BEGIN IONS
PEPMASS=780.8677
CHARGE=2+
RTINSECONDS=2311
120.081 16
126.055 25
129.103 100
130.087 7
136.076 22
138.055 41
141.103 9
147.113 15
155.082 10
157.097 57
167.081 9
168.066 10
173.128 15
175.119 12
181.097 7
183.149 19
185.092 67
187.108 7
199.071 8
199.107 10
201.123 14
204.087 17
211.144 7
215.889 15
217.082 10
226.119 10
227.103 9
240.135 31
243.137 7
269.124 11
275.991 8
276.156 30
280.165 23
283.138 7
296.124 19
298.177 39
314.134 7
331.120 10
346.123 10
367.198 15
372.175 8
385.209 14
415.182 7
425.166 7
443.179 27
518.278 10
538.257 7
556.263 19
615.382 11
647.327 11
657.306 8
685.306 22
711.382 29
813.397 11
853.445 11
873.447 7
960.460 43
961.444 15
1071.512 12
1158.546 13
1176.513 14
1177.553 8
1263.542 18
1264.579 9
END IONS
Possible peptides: {"SPLSSEPSEELEKE": "confident"}
Mods: none
Chemical formula: C65H105N15O29
Monoisotopic mass: 1559.7203 Da
Precursor mass error: +0.4 ppm
Share of listed intensity explained: 39%
Termini: one end was not made by the enzyme
Peak assignments:
ion	m/z
b2+	185.092
a2+	157.097
y8+	960.460
b3+	298.177
y2+	276.156
int EPSE	443.179
b3-H2O+	280.165
int PSEELE	685.306
int PSEEL	556.263
int SEP-H2O	296.124
b4-H2O+	367.198
b4+	385.209
y5+	647.327
int SEE	346.123
y4+	518.278
b2-H2O+	167.081
int EEL	372.175
int SEP	314.134

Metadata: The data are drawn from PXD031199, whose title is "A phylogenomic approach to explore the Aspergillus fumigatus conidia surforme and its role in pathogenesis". Trypsin shaving of the conidial surface of four Aspergillus species (A. fumigatus, A. fischeri, A. oerlinghausenensis, A. lentulus) in resting and swollen (4 h germinated) conidia. The aim is to find surface proteins unique to A. fumigatus. Three biological replicates per species. Sample conditions: material: conidial surface peptides (trypsin shaving); medium: potato dextrose agar. Protease for the digest: trypsin. MS used: Q Exactive HF.